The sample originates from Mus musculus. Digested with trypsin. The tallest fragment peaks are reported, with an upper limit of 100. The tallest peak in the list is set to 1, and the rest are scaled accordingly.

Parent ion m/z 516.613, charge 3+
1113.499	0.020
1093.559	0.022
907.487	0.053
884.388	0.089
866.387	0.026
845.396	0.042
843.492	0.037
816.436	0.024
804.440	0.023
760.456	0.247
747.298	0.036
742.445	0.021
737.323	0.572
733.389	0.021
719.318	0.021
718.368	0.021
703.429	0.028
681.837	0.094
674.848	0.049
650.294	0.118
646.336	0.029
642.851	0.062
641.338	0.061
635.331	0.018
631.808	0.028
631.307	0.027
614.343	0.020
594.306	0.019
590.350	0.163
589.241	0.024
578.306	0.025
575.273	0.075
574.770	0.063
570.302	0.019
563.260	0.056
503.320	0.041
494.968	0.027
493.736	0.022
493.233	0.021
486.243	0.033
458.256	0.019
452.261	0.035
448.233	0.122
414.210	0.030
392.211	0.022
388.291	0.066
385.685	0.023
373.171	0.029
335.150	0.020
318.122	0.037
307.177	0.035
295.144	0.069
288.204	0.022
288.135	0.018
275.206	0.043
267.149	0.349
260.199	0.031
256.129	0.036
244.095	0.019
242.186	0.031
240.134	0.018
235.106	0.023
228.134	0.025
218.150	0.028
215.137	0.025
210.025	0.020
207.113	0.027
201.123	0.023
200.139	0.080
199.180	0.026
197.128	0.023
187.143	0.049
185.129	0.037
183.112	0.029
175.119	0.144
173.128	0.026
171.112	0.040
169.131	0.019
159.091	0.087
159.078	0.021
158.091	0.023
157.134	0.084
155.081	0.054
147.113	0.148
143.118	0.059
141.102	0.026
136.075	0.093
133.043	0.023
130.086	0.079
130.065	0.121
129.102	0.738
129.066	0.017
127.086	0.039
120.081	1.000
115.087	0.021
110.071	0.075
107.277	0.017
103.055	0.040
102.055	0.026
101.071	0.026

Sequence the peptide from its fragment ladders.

Precursor at m/z 516.613 and 3+, hence neutral mass 1546.817 Da.

Reading the y ions from the C-terminus, with water plus a proton (19.018) as the start:
y1 147.113: +128.095 = K
y2 275.206: +128.093 = K
y3 388.291: +113.085 = L/I
y4 503.320: +115.029 = D
y5 590.350: +87.030 = S
y6 703.429: +113.079 = L/I
y7 760.456: +57.027 = G
y8 907.487: +147.031 = M(+15.99)
y9 1093.559: +186.072 = W
Intact peptide (MH+) less the final y ion: 454.27 = an open gap

b ions: N-terminus first, starting mass one proton (1.007):
b2 200.139: +199.132 = a gap that could be A + K
b? 641.338: +441.199 = an open gap
b? 845.396: +204.058 = a gap that could be G + M(+15.99)

Between the cleavages of b 200.139 and y 1093.559, by the precursor mass: 255.13 = an open gap

Putting the steps together: {199.132}{255.13}WM(ox)GLSDLKK. This is not a full sequence. Each L may be isoleucine.

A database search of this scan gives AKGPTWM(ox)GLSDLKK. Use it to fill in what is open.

AK accounts for the 199.132 gap (calc. 199.132).
GPT accounts for the 255.13 gap (calc. 255.122).
The peptide's calculated mass is 1546.818 Da.

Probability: 0.99
Fragment matches:
120.081: b3-18^2
129.102: y1-18
130.086: y1-17
147.113: y1
159.091: Imm-W
183.112: b2-17
200.139: b2
228.134: b5^2
240.134: b3-17
256.129: int GPT
275.206: y2
373.171: int GLSD
385.685: b7-18^2
388.291: y3
503.320: y4
589.241: int PTWM(ox)G
590.350: y5
614.343: y11-64^2
641.338: b6
642.851: y12-64^2
646.336: y11^2
674.848: y12^2
703.429: y6
742.445: y7-18
760.456: y7
843.492: y8-64
845.396: b8
907.487: y8
1093.559: y9